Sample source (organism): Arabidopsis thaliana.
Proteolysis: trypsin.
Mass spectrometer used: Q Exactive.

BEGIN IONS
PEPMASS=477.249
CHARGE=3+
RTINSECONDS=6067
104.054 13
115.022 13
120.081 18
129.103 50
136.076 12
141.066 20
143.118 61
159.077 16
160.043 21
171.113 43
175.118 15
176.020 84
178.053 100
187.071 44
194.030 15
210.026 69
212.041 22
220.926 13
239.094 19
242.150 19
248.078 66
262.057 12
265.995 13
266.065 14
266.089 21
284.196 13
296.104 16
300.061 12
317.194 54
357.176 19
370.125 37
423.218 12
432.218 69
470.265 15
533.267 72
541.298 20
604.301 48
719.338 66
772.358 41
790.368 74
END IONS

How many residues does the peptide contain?
A total of 15 residues.

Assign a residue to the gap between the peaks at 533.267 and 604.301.
The gap equals 71.034 and corresponds to alanine (A), which has a residue mass of 71.037.

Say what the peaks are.
y1 (175.118), y3 (317.194), y4 (432.218), y5 (533.267), y6 (604.301), y7 (719.338), y8 (790.368), b2 (187.071), b4 (357.176), b5 (470.265), b6 (541.298), y8-H2O (772.358), a2 (159.077), int. IG-CO (143.118), int. IG (171.113), int. GIA (242.150), int. IGI (284.196)

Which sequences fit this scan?
#1 ADIGIAVADATDAAR [99%]

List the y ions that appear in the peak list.
y1, y3, y4, y5, y6, y7 and y8.

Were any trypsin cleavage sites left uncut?
Zero.

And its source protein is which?
ATPase 2, plasma membrane-type (AHA2, P19456), residues 599 to 613 (other genes whose proteins hold it: 23).

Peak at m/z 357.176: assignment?
m/z: 357.176 | Ion: b4 | Description: the first 4 residues (ADIG), charge 1+